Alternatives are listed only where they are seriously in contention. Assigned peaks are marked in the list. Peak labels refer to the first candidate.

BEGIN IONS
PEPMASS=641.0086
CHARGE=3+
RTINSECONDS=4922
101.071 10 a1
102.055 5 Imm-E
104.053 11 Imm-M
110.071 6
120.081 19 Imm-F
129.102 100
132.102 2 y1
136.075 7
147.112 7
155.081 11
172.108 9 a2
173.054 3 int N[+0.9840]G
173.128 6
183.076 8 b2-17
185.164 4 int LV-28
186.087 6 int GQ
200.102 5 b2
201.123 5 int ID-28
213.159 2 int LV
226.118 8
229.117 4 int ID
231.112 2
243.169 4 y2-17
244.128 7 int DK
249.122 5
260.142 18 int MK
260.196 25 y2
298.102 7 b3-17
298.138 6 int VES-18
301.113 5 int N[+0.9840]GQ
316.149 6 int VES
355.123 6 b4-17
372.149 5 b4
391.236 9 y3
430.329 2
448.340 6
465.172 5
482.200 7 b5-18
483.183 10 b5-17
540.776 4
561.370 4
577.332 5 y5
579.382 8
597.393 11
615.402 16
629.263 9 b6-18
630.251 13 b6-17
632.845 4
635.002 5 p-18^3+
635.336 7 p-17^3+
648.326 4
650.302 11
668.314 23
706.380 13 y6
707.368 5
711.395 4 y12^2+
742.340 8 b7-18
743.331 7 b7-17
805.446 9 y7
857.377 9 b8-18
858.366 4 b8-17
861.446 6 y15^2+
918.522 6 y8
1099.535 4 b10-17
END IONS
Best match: QAN[+0.9840]GQFIDKLVESVMKL - 99%
Theoretical neutral mass: 1920.0026 Da; Mass error: +0.7 ppm; Matched intensity: 56%; Protein: A-kinase anchor protein 4 (AKAP4, Q5JQC9); Observed mass: 1920.004 Da

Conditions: Organism(s): Homo sapiens. Precursor fragmentation: HCD.